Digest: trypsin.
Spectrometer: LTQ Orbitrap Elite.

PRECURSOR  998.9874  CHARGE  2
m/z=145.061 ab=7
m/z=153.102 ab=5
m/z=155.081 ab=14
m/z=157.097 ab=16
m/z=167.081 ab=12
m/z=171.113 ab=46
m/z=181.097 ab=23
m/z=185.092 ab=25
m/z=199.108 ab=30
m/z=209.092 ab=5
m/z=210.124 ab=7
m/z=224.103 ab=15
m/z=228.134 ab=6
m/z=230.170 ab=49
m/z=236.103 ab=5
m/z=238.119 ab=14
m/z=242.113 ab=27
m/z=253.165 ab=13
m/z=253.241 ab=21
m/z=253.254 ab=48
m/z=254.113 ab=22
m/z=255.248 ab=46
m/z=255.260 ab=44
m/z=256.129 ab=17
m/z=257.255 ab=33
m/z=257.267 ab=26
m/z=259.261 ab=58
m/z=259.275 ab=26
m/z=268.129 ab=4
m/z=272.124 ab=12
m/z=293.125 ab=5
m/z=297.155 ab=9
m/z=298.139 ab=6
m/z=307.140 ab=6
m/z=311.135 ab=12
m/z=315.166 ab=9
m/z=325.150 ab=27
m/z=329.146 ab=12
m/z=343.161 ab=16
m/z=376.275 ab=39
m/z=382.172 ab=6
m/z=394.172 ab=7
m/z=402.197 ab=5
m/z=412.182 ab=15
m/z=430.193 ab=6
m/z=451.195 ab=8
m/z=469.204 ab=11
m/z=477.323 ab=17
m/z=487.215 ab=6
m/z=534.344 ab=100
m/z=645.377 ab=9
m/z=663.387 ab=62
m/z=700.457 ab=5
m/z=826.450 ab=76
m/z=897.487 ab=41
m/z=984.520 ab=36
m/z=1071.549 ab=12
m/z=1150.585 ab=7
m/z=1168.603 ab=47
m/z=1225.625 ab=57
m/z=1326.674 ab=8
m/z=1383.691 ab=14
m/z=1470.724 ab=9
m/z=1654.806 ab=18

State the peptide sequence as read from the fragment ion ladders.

Precursor m/z 998.9874, charge 2+, neutral mass 1995.960 Da.

y series (read from the C-terminus; start 19.018, water plus a proton):
y1 376.275: +357.257 = K(+229.16)
y2 477.323: +101.048 = T
y3 534.344: +57.021 = G
y4 663.387: +129.043 = E
y5 826.450: +163.063 = Y
y6 897.487: +71.037 = A
y7 984.520: +87.033 = S
y8 1071.549: +87.029 = S
y9 1168.603: +97.054 = P
y10 1225.625: +57.022 = G
y11 1326.674: +101.049 = T
y12 1383.691: +57.017 = G
y13 1470.724: +87.033 = S
y15 1654.806: +184.082 = a gap (could be P + S, in either order)
Last y ion to MH+: 342.16 = a gap (could be R + W, in either order)

b-ion ladder, read starting at the N-terminus, from a single proton (1.007):
b2 145.061: +144.054 = a gap (could be G + S, in either order)
b3 242.113: +97.052 = P
b4 343.161: +101.048 = T

Putting the steps together: <gap 144.054>PT<gap 184.082>SGTGPSSAYEGTK(+229.16). This is not a full sequence.

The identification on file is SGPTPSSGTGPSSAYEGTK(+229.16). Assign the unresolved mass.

The gap of 144.054 is SG, calculated 144.053.
The gap of 184.082 is PS, calculated 184.085.
Calculated mass 1995.959 Da; observed 1995.960 Da.

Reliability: high, 98%
Ions assigned: y1 = 376.275; y2 = 477.323; y3 = 534.344; y4 = 663.387; y5 = 826.450; y6 = 897.487; y7 = 984.520; y8 = 1071.549; y9 = 1168.603; y10 = 1225.625; y11 = 1326.674; y12 = 1383.691; y13 = 1470.724; y15 = 1654.806; b2 = 145.061; b3 = 242.113; b4 = 343.161; y4-H2O = 645.377; y9-H2O = 1150.585; b3-H2O = 224.103; b4-H2O = 325.150; a4 = 315.166; internal-GP = 155.081; internal-PS-CO = 157.097; internal-PS-H2O = 167.081; internal-PT-CO = 171.113; internal-PT-H2O = 181.097; internal-PS = 185.092; internal-PT = 199.108; internal-GPT-H2O = 238.119; internal-PSS-H2O = 254.113; internal-GPT = 256.129; internal-PSS = 272.124; internal-PSSG = 329.146; internal-PSSGT = 430.193; internal-PSSGTG = 487.215; cleaved tag = 230.170